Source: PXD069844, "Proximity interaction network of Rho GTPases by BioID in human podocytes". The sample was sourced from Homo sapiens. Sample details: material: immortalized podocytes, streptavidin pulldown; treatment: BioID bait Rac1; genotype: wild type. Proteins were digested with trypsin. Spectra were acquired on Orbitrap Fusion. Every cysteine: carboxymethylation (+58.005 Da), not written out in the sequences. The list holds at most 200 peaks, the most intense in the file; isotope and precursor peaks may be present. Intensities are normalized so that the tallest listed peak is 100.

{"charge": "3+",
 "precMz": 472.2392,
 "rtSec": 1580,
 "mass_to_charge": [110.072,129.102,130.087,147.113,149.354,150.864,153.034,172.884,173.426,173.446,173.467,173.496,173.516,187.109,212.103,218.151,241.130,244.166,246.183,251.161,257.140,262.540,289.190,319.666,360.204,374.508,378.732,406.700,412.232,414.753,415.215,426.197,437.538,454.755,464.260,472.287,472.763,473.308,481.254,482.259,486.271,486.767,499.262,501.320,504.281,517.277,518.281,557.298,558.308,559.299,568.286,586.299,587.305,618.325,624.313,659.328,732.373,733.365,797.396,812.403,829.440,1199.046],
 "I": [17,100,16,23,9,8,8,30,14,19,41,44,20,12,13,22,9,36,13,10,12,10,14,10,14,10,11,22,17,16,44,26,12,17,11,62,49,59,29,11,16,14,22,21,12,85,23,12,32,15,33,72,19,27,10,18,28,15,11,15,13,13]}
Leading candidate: RPSASSPNNNTAAK - secure, 99%
Elemental formula: C56H95N21O22
Monoisotopic mass: 1413.6961 Da
Precursor error: -0.2 ppm
Explained intensity: 42%
Cleavages seen: 9 of 13
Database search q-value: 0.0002
Order taken from the database: R1-A4, N10-T11
Fragment assignments: 129.102: y1-H2O+, 130.087: y1-NH3+, 147.113: y1+, 187.109: y4-NH3++, 218.151: y2+, 241.130: b5-H2O++, 289.190: y3+, 406.700: y8-NH3++, 412.232: b4+, 415.215: y8++, 481.254: b5-H2O+, 482.259: b5-H2O+ 13C, 486.271: y5-H2O+, 499.262: b5+, 504.281: y5+, 558.308: a6+, 568.286: b6-H2O+, 586.299: b6+, 587.305: b6+ 13C, 618.325: y6+, 732.373: y7+, 797.396: b8+, 812.403: y8-NH3+